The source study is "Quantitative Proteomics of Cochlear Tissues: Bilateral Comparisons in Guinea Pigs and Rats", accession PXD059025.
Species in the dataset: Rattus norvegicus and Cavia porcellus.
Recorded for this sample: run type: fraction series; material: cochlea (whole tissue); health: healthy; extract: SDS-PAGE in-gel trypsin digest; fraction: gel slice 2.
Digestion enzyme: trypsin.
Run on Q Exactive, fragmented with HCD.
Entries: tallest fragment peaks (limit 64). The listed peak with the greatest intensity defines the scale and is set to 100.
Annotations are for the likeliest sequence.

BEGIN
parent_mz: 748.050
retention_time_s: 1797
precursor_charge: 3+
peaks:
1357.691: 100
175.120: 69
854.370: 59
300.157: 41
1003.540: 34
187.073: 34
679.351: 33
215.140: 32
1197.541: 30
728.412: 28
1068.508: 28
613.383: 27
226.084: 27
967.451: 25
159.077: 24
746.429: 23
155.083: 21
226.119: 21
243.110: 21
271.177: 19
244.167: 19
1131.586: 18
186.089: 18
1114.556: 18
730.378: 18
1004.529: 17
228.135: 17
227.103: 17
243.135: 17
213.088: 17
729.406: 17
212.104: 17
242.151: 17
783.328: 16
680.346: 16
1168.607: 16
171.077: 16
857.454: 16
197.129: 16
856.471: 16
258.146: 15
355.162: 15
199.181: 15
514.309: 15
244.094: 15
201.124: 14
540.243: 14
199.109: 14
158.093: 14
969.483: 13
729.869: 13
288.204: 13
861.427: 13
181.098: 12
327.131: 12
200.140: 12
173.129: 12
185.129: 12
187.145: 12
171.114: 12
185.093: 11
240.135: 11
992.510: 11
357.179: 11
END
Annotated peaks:
244.167 y2 +PK
514.309 y4 +NR
613.383 y5 +V
728.412 y6 +D
856.471 y7 +Q
1003.540 y8 +F
1131.586 y9 +Q
1357.691 y11 +PE
679.351 y11++
729.869 y12++ +T
187.073 b2 +DA
300.157 b3 +I
1114.556 y9-NH3
159.077 a2
355.162 internal PEQ
357.179 internal LEN
730.378 y12++ isotope
First choice: DAILENQTPEQFQDVNRPK
Certainty: 99%
Modified residues: none
Intensity explained: 34%
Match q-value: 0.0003
Precursor neutral mass: 2241.128 Da